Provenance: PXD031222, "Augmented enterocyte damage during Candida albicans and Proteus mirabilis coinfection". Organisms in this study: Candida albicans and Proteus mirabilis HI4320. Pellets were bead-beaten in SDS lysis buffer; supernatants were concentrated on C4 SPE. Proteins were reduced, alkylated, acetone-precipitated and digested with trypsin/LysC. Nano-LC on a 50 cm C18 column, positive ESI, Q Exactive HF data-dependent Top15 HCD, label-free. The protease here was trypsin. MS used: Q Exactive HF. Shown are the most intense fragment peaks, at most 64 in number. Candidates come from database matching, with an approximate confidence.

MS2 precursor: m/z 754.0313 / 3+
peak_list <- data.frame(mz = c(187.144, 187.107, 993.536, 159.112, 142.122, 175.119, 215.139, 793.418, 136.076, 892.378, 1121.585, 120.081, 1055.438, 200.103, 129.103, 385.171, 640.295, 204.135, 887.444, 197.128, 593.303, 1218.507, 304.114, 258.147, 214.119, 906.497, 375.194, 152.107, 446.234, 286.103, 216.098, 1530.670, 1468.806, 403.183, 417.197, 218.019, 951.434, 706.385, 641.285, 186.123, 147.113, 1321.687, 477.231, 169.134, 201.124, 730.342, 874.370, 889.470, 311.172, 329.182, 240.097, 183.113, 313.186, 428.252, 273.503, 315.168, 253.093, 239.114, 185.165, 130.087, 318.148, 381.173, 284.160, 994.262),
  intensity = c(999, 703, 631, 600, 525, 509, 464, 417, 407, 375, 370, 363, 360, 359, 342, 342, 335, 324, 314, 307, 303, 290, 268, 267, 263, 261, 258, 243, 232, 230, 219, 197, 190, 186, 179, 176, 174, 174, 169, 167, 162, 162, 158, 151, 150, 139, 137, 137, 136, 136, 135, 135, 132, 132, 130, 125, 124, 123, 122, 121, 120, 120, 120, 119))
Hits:
  LTSDVTLGGVVYYHDYGSEGK (near certain, 99%)
Modifications: none; Molecular formula: C101H150N24O35; Monoisotopic mass: 2259.0695 Da; Precursor error: +1.1 ppm; Matched intensity: 46%; Bond coverage: 10 of 20; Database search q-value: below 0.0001; Observed mass: 2259.072 Da
Annotation:
147.11,y1
204.14,y2
477.23,y5
239.11,y5++
640.30,y6
892.38,y8
1055.44,y9
1218.51,y10
1530.67,y14
215.14,b2
417.20,b4
129.10,y1-H2O
130.09,y1-NH3
186.12,y2-H2O
187.11,y2-NH3
315.17,y3-H2O
403.18,y4-NH3
874.37,y8-H2O
197.13,b2-H2O
284.16,b3-H2O
187.14,a2
214.12,internal-GGV
286.10,internal-TSD-H2O
304.11,internal-TSD
313.19,internal-GGVV
329.18,internal-TLGG
136.08,imm. Y